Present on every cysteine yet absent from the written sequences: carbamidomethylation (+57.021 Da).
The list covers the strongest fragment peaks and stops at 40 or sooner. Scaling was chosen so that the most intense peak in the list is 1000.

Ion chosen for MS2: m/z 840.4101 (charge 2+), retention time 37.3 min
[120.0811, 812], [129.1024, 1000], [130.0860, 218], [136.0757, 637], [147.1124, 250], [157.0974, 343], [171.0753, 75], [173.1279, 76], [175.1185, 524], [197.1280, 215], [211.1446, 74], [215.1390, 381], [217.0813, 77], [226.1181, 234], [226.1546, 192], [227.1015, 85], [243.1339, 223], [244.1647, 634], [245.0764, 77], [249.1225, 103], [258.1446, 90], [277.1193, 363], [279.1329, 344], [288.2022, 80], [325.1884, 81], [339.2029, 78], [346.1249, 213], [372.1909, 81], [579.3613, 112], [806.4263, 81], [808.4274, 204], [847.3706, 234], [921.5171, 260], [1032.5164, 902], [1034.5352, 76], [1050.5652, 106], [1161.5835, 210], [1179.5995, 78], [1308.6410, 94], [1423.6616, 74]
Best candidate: (+42.01)-ITDEEELNDYKLR [very high]
Modified residues: acetylation on the N-terminus
Chemical formula: C72H114N18O28
Monoisotopic mass: 1678.8050 Da
Precursor mass error: +0.4 ppm
Bond coverage: 9 of 12
Protein match: Crooked neck-like protein 1 (CRNKL1, Q9BZJ0)
Protein positions: 214-226
Ion assignments: 136.0757 is Imm-Y; 175.1185 is y1; 288.2022 is y2; 346.1249 is int TDE; 579.3613 is y4; 808.4274 is y6; 921.5171 is y7; 1050.5652 is y8; 1161.5835 is y9-H2O; 1179.5995 is y9; 1308.6410 is y10; 1423.6616 is y11

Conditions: Origin (species): Homo sapiens. Conditions of this sample: material: lung tissue; clinical group: lung squamous cell carcinoma tumor; method: label-free LC-MS/MS, Q Exactive, basic reversed-phase fractionation; fraction: bRPLC fraction 01. Cleaved with trypsin. The technique used to fragment the peptides was HCD.